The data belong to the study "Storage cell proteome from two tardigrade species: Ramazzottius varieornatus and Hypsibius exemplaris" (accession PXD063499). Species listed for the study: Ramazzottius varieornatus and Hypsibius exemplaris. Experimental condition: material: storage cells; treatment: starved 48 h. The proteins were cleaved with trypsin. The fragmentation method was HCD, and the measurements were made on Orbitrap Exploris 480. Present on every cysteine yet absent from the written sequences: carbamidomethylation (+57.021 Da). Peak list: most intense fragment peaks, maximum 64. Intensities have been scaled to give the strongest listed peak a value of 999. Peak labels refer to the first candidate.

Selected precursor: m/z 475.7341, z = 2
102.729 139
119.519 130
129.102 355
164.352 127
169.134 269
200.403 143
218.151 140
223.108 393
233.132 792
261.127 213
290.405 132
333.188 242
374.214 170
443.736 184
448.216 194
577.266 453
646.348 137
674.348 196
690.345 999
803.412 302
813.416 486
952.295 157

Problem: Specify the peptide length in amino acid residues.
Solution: Residue count: 8.

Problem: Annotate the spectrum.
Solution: 333.188 y3 +ASR | 448.216 y4 +D | 577.266 y5 +E | 690.345 y6 +L | 261.127 b2 +M(ox)L | 374.214 b3 +L | 233.132 a2 | 443.736 prec-CH4SO++

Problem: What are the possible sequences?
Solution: M(ox)LLEDASR (0.99)

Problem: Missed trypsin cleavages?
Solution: No site was missed.

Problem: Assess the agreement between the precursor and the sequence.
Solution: The error is -0.2 ppm, given a calculated m/z of 475.7342.